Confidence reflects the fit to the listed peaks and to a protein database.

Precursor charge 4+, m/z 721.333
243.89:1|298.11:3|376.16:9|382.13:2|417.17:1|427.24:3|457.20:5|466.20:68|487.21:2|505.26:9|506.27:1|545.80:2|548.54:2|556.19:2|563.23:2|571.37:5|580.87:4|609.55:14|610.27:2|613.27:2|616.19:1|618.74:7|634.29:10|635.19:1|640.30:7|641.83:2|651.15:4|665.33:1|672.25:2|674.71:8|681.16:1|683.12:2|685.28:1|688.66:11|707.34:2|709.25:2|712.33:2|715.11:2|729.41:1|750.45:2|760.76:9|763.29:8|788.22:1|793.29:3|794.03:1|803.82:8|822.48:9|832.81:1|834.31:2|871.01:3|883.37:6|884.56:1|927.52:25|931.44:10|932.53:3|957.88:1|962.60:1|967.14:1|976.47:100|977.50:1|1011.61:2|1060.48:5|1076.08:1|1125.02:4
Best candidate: [+229.1629]-RSEAC[+57.0215]PC[+57.0215]QPDSGS[+79.9663]PLPAEEEK[+229.1629]
Confidence: 70%
Competing matches: [+229.1629]-RSEAC[+57.0215]PC[+57.0215]QPDS[+79.9663]GSPLPAEEEK[+229.1629] (confidence 25%)
From protein: Protein scribble homolog (SCRIB, Q14160)
Residues: 492-512
Measured neutral mass: 2881.303 Da
Matched peaks, assuming the first: y1 (376.16), y6²⁺ or b6²⁺ (466.20), y2 (505.26), y2 isotope (506.27), y8²⁺ (571.37), b8²⁺ (609.55), y3 (634.29), y3 isotope (635.19), y10²⁺ (683.12), b11-H2O²⁺ (750.45), y4 (763.29), b13-H3PO4²⁺ (822.48), b14-H3PO4²⁺ (871.01), b15-H3PO4²⁺ (927.52), y6 (931.44), y6 isotope (932.53), b17-H3PO4²⁺ (1011.61), b17²⁺ (1060.48), b18²⁺ (1125.02)

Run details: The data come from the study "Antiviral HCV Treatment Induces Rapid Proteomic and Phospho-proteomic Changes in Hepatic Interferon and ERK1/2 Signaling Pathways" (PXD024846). Material from Homo sapiens was analysed. Conditions of this sample: material: liver biopsy; clinical group: chronic hepatitis C virus infection; treatment: before and after direct-acting antiviral therapy mixed in TMT plex. Recorded on Orbitrap Fusion. The fragment scans are low resolution (about ±0.5 m/z).